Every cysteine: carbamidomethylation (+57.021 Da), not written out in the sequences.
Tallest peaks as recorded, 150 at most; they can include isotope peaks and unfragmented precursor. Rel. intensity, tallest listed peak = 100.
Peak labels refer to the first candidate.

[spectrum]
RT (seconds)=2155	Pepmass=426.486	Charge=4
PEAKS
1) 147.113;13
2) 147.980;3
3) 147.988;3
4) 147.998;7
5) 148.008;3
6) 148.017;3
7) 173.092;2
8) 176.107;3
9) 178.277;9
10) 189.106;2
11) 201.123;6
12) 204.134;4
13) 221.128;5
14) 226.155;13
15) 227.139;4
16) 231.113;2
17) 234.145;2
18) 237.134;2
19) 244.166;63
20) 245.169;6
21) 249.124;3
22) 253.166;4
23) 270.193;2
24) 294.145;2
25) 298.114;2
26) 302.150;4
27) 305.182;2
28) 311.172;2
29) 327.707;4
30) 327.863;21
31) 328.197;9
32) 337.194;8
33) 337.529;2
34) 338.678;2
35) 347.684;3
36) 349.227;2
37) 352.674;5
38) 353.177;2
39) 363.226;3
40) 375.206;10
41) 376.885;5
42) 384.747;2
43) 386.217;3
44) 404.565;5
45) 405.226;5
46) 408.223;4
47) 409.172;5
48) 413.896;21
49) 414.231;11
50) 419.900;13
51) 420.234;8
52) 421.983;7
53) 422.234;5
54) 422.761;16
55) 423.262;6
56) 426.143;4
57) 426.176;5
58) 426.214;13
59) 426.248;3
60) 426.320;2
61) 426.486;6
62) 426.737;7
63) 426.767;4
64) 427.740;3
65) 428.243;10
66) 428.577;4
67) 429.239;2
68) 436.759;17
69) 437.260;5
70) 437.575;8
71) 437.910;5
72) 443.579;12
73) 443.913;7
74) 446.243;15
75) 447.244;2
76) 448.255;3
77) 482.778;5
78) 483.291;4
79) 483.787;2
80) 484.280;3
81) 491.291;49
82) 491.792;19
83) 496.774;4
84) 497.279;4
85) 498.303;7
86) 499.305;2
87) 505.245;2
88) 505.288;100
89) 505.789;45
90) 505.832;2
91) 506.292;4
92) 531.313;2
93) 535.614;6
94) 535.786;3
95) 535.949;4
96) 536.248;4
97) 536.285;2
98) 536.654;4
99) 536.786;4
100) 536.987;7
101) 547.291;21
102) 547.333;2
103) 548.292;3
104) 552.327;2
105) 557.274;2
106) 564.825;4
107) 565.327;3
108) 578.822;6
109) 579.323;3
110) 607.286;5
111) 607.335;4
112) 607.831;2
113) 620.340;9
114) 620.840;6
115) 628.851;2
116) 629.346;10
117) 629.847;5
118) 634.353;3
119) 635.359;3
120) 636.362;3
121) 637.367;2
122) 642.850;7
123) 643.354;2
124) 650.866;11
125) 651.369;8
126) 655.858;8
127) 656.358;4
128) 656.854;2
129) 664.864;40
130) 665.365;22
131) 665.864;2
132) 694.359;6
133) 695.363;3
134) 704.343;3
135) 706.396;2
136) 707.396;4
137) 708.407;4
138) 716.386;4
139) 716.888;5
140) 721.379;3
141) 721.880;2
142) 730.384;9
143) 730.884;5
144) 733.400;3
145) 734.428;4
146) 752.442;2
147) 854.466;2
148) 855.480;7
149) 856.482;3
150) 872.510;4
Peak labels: 147.113 [y1+], 244.166 [y2+], 375.206 [y3+], 446.243 [y4+], 547.291 [y5+], 694.359 [y6+], 347.684 [y6++], 270.193 [b2+], 498.303 [b4+], 327.707 [b5++], 363.226 [b6++], 872.510 [b7+], 436.759 [b7++], 505.288 [b8++], 337.194 [b8+++], 578.822 [b9++], 386.217 [b9+++], 629.346 [b10++], 419.900 [b10+++], 664.864 [b11++], 443.579 [b11+++], 730.384 [b12++], 226.155 [y2-H2O+], 227.139 [y2-NH3+], 338.678 [y6-H2O++], 253.166 [b2-NH3+], 855.480 [b7-NH3+], 428.243 [b7-NH3++], 496.774 [b8-NH3++], 620.340 [b10-H2O++], 655.858 [b11-H2O++], 721.379 [b12-H2O++], 421.983 [precursor-H2O++++], 422.234 [precursor-NH3++++], 426.486 [precursor++++], 173.092 [int. TA], 221.128 [int. FT-CO], 231.113 [int. FT-H2O], 249.124 [int. FT], 245.169 [y2+ isotope], 337.529 [b8+++ isotope], 420.234 [b10+++ isotope], 426.737 [precursor++++ isotope], 437.260 [b7++ isotope], 443.913 [b11+++ isotope], 447.244 [y4+ isotope], 497.279 [b8-NH3++ isotope], 499.305 [b4+ isotope], 505.789 [b8++ isotope], 506.292 [b8++ 2nd isotope], 548.292 [y5+ isotope], 579.323 [b9++ isotope], 620.840 [b10-H2O++ isotope], 629.847 [b10++ isotope], 656.358 [b11-H2O++ isotope], 656.854 [b11-H2O++ 2nd isotope], 665.365 [b11++ isotope], 665.864 [b11++ 2nd isotope], 695.363 [y6+ isotope], 721.880 [b12-H2O++ isotope], 730.884 [b12++ isotope], 856.482 [b7-NH3+ isotope]
Best match: LRLDRAFHFTAMPK
Assignment confidence: 0.99
Mods: none
Matched intensity: 57%
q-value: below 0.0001
Stretches of unproven order: L1-R2, L3-D4

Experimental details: Organisms in this study: Homo sapiens and Mus musculus. The sample: genotype: JMJD5 catalytically dead mutant. The digestion used trypsin. Acquisition details: instrument Orbitrap Fusion Lumos, fragmentation HCD.